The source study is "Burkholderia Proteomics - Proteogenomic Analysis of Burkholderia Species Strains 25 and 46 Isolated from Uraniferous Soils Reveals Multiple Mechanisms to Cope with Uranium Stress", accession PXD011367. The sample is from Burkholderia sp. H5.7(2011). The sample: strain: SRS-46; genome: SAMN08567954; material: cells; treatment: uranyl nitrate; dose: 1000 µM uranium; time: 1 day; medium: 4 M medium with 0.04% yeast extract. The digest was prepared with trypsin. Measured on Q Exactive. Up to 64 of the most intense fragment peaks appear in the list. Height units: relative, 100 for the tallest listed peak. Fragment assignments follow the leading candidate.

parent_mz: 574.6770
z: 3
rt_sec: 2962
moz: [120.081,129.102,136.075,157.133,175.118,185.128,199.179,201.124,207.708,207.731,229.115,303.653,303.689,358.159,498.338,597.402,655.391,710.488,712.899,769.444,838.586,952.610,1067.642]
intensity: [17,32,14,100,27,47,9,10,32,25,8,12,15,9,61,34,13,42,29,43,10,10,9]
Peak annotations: y1+ at 175.118, y4+ at 498.338, y5+ at 597.402, y6+ at 710.488, y7+ at 838.586, y8+ at 952.610, y9+ at 1067.642, y11++ at 655.391, y12++ at 712.899, y13++ at 769.444, b2+ at 185.128, a2+ at 157.133, LD-CO internal at 201.124, LD internal at 229.115, DIE internal at 358.159
Interpretation: ALLDIEDNKIVPIIR (confidence 99%)
PTMs: none; Calculated monoisotopic mass: 1721.0087 Da; Error: +0.3 ppm; Share of listed intensity explained: 74%; Cleavages seen: 10 of 14; Measured neutral mass: 1721.009 Da; Order not shown by the fragments: A1-L2, I5-E6, P12-I14